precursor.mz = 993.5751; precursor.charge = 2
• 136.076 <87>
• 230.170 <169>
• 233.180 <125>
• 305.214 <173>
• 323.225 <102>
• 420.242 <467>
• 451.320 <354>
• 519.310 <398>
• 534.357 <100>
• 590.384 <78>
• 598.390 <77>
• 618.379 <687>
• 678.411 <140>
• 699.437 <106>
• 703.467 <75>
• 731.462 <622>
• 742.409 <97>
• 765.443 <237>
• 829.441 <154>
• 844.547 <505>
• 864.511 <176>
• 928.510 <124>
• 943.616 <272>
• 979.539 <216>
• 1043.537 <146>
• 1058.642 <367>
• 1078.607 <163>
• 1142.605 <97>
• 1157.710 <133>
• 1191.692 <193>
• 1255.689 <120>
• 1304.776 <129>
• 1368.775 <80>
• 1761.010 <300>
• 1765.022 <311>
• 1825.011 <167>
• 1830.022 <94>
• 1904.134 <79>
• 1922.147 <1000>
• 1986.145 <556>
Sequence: (tmtpro)-DVVILVDVSGSM(ox)K(tmtpro) 99%
Elemental formula: C75[13C]14H154N16[15N]4O27S
Calculated monoisotopic mass: 1985.1364 Da
Bonds covered: 10 of 12
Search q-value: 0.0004
Source protein: Voltage-dependent calcium channel subunit alpha-2/delta-3-like (LOC103059607, A0A9F2RA63)
Position in protein: 138-150
Taxon: Python bivittatus
Measured neutral mass: 1985.136 Da
Residues whose order the peaks leave open: G10-M12
Peak assignments:
cleaved tag	305.214
b1	420.242
y1	451.320
b2	519.310
y2-CH4SO	534.357
a3	590.384
b3	618.379
y4-CH4SO	678.411
a4	703.467
b4	731.462
y4	742.409
y5-CH4SO	765.443
y5	829.441
b5	844.547
y6-CH4SO	864.511
y6	928.510
b6	943.616
y7-CH4SO	979.539
y7	1043.537
b7	1058.642
y8-CH4SO	1078.607
y8	1142.605
b8	1157.710
y9-CH4SO	1191.692
y9	1255.689
y10-CH4SO	1304.776
y10	1368.775
prec	1986.145

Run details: Biological source: Python bivittatus. Recorded for this sample: material: heart ventricle tissue; mixed: pooled feeding timepoints (TMT multiplex). Proteins were cut into peptides with trypsin. The data come from Q Exactive HF-X. Charge deconvolution was applied to those fragments whose charge was readable.